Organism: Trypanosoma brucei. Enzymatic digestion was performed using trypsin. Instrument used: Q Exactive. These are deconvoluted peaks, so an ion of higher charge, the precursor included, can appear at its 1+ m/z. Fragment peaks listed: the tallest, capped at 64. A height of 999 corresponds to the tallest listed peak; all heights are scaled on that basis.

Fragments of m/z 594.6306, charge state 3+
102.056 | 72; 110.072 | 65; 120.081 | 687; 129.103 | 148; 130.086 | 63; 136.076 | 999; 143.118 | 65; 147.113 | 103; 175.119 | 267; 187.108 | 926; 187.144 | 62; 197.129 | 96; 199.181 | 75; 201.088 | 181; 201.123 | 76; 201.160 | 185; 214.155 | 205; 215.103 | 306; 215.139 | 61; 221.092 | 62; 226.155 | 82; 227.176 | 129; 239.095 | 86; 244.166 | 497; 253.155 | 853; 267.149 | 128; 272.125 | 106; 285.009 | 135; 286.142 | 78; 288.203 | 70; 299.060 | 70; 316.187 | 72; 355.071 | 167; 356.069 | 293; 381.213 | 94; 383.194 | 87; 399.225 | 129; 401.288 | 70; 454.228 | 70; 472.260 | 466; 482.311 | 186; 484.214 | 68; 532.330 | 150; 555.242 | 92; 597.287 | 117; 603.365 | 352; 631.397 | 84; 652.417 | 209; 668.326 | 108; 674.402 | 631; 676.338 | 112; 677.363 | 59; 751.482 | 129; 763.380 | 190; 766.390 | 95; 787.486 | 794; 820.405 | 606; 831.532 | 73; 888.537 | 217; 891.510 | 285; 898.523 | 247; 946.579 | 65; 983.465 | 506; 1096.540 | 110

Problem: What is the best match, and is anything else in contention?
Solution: DVAEASLIYGSGFPMPK
Match confidence: high
Other contenders: nothing close

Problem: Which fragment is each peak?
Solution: 147.113 = y(1) | 244.166 = y(2) | 472.260 = y(4) | 763.380 = y(7) | 820.405 = y(8) | 983.465 = y(9) | 1096.540 = y(10) | 215.103 = b(2) | 286.142 = b(3) | 129.103 = y(1)-18 | 130.086 = y(1)-17 | 226.155 = y(2)-18 | 555.242 = b(6)-18 | 668.326 = b(7)-18 | 187.108 = a(2) | 199.181 = int. LI-28 | 201.088 = int. AE | 201.123 = int. SL | 221.092 = int. YG | 227.176 = int. LI | 272.125 = int. AEA | 102.056 = immonium E | 120.081 = immonium F | 136.076 = immonium Y

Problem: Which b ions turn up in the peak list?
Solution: b2 and b3.

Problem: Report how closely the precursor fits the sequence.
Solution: The calculated value is m/z 594.6308, and the resulting error is -0.3 ppm.

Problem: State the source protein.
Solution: 40S ribosomal protein S26 (Tb11.01.0355, Q384J9), residues 54 to 70.

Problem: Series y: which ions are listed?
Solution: y1, y2, y4, y7, y8, y9 and y10.